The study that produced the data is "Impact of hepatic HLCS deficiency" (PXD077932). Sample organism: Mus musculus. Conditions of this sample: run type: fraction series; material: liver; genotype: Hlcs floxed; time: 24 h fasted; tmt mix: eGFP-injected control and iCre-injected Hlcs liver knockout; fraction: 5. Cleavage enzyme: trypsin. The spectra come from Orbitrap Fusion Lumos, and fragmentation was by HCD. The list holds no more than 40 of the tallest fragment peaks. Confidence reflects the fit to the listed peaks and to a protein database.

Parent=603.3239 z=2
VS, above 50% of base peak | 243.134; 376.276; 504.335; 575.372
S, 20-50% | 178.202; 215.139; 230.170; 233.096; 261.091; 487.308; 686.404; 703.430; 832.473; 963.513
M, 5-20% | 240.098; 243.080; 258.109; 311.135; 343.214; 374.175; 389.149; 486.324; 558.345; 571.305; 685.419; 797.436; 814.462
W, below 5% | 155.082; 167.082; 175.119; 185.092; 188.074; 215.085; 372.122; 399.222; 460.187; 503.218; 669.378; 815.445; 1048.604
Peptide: (+42.01)-MSLEQAQK(+229.16)
Confidence: tentative
Also possible: (+42.01)-MLSEQAQK(+229.16) - doubtful
These differ by one swap of neighbours.
Annotation (best match): y1 = 376.276 | y2 = 504.335 | y3 = 575.372 | y4 = 703.430 | y5 = 832.473 | b2 = 261.091 | b3 = 374.175 | b4 = 503.218 | y2-18 = 486.324 | y2-17 = 487.308 | y3-17 = 558.345 | y4-18 = 685.419 | y4-17 = 686.404 | y5-18 = 814.462 | y5-17 = 815.445 | b2-18 = 243.080 | a2 = 233.096 | int LE-28 = 215.139 | int EQ-18 = 240.098 | int LE = 243.134 | int EQ = 258.109 | intact tag = 230.170